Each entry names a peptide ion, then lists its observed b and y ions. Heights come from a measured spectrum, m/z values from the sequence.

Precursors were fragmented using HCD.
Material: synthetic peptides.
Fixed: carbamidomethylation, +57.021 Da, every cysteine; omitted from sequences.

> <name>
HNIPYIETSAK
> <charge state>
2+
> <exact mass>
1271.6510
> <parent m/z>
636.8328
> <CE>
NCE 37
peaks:
147.113 [136] y1
218.150 [112] y2
252.109 [999] b2
305.182 [127] y3
313.158 [5] b5(2+)
365.193 [332] b3
369.700 [12] b6(2+)
406.230 [228] y4
434.222 [5] b7(2+)
454.740 [12] y8(2+)
462.246 [19] b4
484.745 [2] b8(2+)
535.272 [145] y5
625.309 [113] b5
648.356 [88] y6
738.393 [56] b6
811.420 [38] y7
867.436 [22] b7
908.472 [311] y8
968.484 [2] b8
1021.556 [49] y9
1055.516 [2] b9
1126.553 [2] b10
1135.599 [29] y10

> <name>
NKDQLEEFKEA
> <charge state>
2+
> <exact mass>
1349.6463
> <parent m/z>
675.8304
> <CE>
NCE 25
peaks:
219.098 [108] y2
243.145 [234] b2
347.193 [295] y3
358.172 [185] b3
429.204 [12] b7(2+)
486.231 [111] b4
494.261 [224] y4
502.738 [10] b8(2+)
566.785 [134] b9(2+)
599.315 [152] b5
618.809 [187] y10(2+)
623.304 [199] y5
631.307 [999] b10(2+)
728.357 [150] b6
752.346 [155] y6
857.400 [208] b7
865.430 [99] y7
993.489 [101] y8
1004.468 [333] b8
1108.516 [375] y9
1132.563 [144] b9

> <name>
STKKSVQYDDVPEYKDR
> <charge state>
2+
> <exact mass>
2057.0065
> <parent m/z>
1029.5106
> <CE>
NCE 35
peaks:
175.119 [477] y1
189.087 [51] b2
290.146 [104] y2
317.182 [90] b3
418.241 [107] y3
445.277 [241] b4
532.309 [295] b5
581.304 [363] y4
631.377 [178] b6
710.347 [48] y5
759.436 [98] b7
807.400 [876] y6
871.423 [224] y14(2+)
906.468 [999] y7
922.499 [67] b8
935.471 [168] y15(2+)
942.455 [10] b16(2+)
985.995 [22] y16(2+)
1021.495 [502] y8
1037.526 [43] b9
1136.522 [299] y9
1152.553 [104] b10
1251.622 [97] b11
1299.585 [463] y10
1348.674 [11] b12
1427.644 [392] y11
1477.717 [13] b13
1526.712 [247] y12
1613.744 [513] y13
1741.839 [88] y14
1883.902 [15] b16

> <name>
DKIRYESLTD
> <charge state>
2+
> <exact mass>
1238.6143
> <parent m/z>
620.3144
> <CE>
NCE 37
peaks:
134.045 [221] y1
235.092 [999] y2
244.129 [95] b2
338.692 [8] b5(2+)
348.177 [16] y3
357.213 [57] b3
403.214 [74] b6(2+)
446.730 [178] b7(2+)
503.272 [51] b8(2+)
513.314 [122] b4
553.796 [42] b9(2+)
562.801 [9] y9(2+)
676.378 [42] b5
805.420 [275] b6
883.416 [77] y7
892.452 [421] b7
996.500 [134] y8
1005.536 [326] b8
1106.584 [12] b9

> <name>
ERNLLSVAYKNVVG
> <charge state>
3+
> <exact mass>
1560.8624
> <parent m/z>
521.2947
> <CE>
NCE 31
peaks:
175.108 [233] y2
357.201 [60] b6(2+)
400.194 [116] b3
513.278 [502] b4
516.314 [120] y5
587.833 [92] b10(2+)
626.362 [447] b5
644.854 [999] b11(2+)
679.377 [250] y6
694.388 [884] b12(2+)
713.394 [523] b6
750.414 [290] y7
812.462 [291] b7
883.500 [277] b8
1046.563 [345] b9
1174.658 [70] b10

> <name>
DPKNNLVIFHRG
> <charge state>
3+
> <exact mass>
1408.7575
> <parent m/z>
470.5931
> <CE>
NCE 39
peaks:
185.103 [30] y3(2+)
213.087 [30] b2
232.140 [110] y2
258.638 [65] y4(2+)
285.138 [177] b5(2+)
315.180 [37] y5(2+)
341.182 [66] b3
341.680 [12] b6(2+)
369.199 [342] y3
455.225 [68] b4
516.268 [851] y4
569.268 [397] b5
599.346 [12] y10(2+)
629.352 [999] y5
682.352 [143] b6
728.420 [221] y6
781.420 [27] b7
841.504 [16] y7
955.547 [10] y8
1069.590 [5] y9

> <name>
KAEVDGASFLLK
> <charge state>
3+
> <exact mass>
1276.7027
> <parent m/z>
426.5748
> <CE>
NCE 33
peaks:
147.113 [894] y1
187.144 [22] y3(2+)
200.139 [211] b2
260.197 [884] y2
260.678 [74] y4(2+)
304.194 [45] y5(2+)
329.182 [339] b3
336.172 [15] b7(2+)
339.713 [15] y6(2+)
373.281 [751] y3
428.250 [548] b4
520.349 [481] y4
543.277 [233] b5
600.299 [558] b6
607.381 [999] y5
671.336 [153] b7
678.419 [90] y6
735.440 [192] y7
758.368 [38] b8
850.467 [29] y8
905.436 [24] b9

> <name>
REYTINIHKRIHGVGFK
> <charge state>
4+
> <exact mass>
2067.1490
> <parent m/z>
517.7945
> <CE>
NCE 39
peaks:
147.113 [949] y1
275.635 [26] b4(2+)
286.151 [269] b2
294.181 [171] y2
322.679 [23] y6(2+)
351.203 [335] y3
393.568 [131] y10(3+)
431.263 [44] y11(3+)
449.214 [423] b3
450.271 [96] y4
457.272 [55] y8(2+)
469.277 [35] y12(3+)
507.293 [266] y5
521.319 [285] y9(2+)
540.302 [216] b13(3+)
550.262 [999] b4
573.325 [136] b14(3+)
589.849 [524] y10(2+)
592.332 [174] b15(3+)
641.355 [42] b16(3+)
644.352 [54] y6
646.391 [105] y11(2+)
656.368 [65] b10(2+)
663.346 [403] b5
703.412 [172] y12(2+)
757.436 [36] y7
777.389 [638] b6
809.950 [89] b13(2+)
887.995 [62] b15(2+)
890.473 [119] b7
913.537 [105] y8
1041.632 [89] y9